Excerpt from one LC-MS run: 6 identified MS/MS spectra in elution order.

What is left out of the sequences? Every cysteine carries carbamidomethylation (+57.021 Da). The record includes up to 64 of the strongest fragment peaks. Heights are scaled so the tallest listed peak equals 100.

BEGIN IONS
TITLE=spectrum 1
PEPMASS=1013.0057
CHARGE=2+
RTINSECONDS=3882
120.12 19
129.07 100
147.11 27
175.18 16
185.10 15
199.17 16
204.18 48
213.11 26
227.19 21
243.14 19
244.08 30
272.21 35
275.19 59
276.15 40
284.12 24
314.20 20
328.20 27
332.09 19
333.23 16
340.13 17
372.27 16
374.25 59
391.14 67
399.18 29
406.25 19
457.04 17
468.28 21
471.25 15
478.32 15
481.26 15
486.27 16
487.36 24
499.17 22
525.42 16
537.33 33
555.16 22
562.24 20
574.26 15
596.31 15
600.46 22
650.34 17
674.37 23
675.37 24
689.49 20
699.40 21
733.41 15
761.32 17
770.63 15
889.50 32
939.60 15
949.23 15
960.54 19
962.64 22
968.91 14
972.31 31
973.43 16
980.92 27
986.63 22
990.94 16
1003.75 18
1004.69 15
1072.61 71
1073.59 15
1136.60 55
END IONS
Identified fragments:
* 147.11 = y1
* 204.18 = y2
* 275.19 = y3
* 374.25 = y4
* 537.33 = y5
* 650.34 = y6
* 1136.60 = y10
* 939.60 = y17^2+
* 391.14 = b3
* 674.37 = b6
* 761.32 = b7
* 889.50 = b8
* 129.07 = y1-18
* 471.25 = b4-17
* 733.41 = a7
Peptide: FKDPDASQPEIM[Oxidation]LYVAGK
Match confidence: 0.99
Mods: oxidation on M12 | Calculated monoisotopic mass: 2023.9925 Da | Bond coverage: 11 of 17

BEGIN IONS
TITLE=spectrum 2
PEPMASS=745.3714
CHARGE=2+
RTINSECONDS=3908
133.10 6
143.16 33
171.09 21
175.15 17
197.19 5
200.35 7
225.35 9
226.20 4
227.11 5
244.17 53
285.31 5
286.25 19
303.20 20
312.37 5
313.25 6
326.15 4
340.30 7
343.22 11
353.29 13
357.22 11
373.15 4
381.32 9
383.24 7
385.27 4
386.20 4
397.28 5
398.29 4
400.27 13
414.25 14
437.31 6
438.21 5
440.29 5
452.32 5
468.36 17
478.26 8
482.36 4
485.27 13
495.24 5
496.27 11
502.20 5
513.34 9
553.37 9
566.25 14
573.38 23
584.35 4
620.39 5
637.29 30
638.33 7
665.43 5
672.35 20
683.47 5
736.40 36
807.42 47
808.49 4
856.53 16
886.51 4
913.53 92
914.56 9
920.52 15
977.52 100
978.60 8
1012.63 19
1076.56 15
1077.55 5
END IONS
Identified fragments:
* 175.15 = y1
* 437.31 = y3
* 566.25 = y4
* 637.29 = y5
* 807.42 = y7
* 920.52 = y8
* 977.52 = y9
* 1076.56 = y10
* 171.09 = b2
* 286.25 = b3
* 414.25 = b4
* 513.34 = b5
* 683.47 = b7
* 397.28 = b4-17
* 495.24 = b5-18
* 496.27 = b5-17
* 553.37 = b6-17
* 665.43 = b7-18
* 143.16 = a2
* 485.27 = a5
* 638.33 = y5 isotope
* 808.49 = y7 isotope
* 978.60 = y9 isotope
* 1077.55 = y10 isotope
Peptide: GIDQVGLAVAEM[Oxidation]DR
Match confidence: 0.99
Mods: oxidation on M12 | Calculated monoisotopic mass: 1488.7242 Da | Bond coverage: 10 of 13

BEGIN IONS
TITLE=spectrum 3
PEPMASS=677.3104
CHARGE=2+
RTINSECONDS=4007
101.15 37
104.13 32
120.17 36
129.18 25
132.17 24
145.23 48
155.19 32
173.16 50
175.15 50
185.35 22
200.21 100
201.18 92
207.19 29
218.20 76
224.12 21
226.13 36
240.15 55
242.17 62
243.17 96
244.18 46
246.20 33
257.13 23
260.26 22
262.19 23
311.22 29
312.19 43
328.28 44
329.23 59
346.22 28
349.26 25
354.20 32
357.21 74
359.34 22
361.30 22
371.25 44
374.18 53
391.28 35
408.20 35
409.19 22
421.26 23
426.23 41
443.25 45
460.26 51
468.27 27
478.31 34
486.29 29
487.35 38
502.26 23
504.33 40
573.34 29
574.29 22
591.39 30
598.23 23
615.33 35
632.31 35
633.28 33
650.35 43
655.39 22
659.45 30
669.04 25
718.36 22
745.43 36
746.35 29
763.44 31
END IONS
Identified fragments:
* 218.20 = y2
* 346.22 = y3
* 460.26 = y4
* 591.39 = y5
* 173.16 = b2
* 260.26 = b3
* 650.35 = b6
* 763.44 = b7
* 573.34 = y5-18
* 155.19 = b2-18
* 242.17 = b3-18
* 145.23 = a2
* 104.13 = M immonium
* 120.17 = F immonium
Peptide: ATSFNELMNQQA
Match confidence: 0.99
Mods: none | Calculated monoisotopic mass: 1352.6031 Da | Bond coverage: 7 of 11

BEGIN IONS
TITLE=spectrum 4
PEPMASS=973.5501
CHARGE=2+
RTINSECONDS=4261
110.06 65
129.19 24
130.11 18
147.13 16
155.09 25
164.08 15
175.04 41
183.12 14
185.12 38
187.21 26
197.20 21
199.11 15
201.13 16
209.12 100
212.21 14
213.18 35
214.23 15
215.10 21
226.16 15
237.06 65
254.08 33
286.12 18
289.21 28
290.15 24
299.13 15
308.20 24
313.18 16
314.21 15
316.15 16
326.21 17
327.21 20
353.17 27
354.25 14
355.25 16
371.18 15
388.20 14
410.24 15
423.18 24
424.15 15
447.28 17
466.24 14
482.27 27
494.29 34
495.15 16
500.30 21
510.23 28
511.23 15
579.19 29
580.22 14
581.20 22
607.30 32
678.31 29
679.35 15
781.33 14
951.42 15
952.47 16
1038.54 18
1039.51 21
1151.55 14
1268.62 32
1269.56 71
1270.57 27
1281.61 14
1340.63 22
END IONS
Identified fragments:
* 175.04 = y1
* 289.21 = y2
* 447.28 = y4
* 1268.62 = y12
* 237.06 = b2
* 308.20 = b3
* 423.18 = b4
* 494.29 = b5
* 607.30 = b6
* 678.31 = b7
* 1269.56 = b13-18
* 209.12 = a2
* 466.24 = a5
* 579.19 = a6
* 679.35 = b7 isotope
* 1270.57 = b13-18 isotope
Peptide: HVADALAPQLATVVISANR
Match confidence: 0.99
Mods: none | Calculated monoisotopic mass: 1945.0745 Da | Bond coverage: 9 of 18

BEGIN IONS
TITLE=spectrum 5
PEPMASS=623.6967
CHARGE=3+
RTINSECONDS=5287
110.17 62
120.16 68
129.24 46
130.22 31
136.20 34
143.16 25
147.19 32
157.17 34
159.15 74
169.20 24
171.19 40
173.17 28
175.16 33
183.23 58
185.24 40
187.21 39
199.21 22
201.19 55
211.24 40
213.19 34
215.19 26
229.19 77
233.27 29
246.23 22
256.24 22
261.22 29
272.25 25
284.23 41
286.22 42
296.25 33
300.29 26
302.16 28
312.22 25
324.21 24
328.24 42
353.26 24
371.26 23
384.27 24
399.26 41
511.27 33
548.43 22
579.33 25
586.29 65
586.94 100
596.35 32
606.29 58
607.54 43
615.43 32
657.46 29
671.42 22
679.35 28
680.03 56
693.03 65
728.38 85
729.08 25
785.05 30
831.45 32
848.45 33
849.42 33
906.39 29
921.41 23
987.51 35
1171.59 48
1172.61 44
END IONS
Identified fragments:
* 147.19 = y1
* 246.23 = y2
* 848.45 = y7
* 1171.59 = y10
* 679.35 = y11^2+
* 229.19 = b2
* 328.24 = b3
* 399.26 = b4
* 511.27 = b9^2+
* 201.19 = a2
* 300.29 = a3
* 371.26 = a4
* 586.29 = y10^2+ or y15^3+
* 110.17 = H immonium
* 159.15 = W immonium
* 1172.61 = y10 isotope
Peptide: LDVALWPLLSHQLHVK
Match confidence: 0.99
Mods: none | Calculated monoisotopic mass: 1868.0672 Da | Bond coverage: 8 of 15

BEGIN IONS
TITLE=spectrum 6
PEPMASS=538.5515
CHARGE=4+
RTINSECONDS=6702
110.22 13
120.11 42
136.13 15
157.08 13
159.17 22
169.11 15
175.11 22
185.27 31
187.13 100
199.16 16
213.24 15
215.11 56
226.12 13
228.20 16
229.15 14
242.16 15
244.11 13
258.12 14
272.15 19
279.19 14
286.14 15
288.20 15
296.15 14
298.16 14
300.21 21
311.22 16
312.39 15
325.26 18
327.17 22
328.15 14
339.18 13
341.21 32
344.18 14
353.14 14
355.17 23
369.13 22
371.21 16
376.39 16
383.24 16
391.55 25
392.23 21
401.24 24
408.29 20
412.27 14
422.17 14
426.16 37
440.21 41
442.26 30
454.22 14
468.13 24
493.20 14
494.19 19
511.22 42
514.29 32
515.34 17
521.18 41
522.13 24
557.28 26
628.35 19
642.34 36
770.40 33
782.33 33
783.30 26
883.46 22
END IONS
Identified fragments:
* 175.11 = y1
* 272.15 = y2
* 371.21 = y3
* 442.26 = y4
* 557.28 = y5
* 279.19 = y5^2+
* 782.33 = y7
* 213.24 = b2
* 341.21 = b3
* 440.21 = b4
* 157.08 = y1-18
* 185.27 = a2
* 412.27 = a4
* 120.11 = F immonium
Peptide: IVQVIGAVVDVEFPQDAVPR
Match confidence: 0.90
Mods: none | Calculated monoisotopic mass: 2150.1736 Da | Bond coverage: 9 of 19

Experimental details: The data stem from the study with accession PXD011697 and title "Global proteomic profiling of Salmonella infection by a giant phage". The sample originates from Salmonella phage SPN3US. Proteolysis: trypsin. What were the spectra measured on? Orbitrap Fusion Lumos. MS2 resolution: low (0.5 m/z tolerance).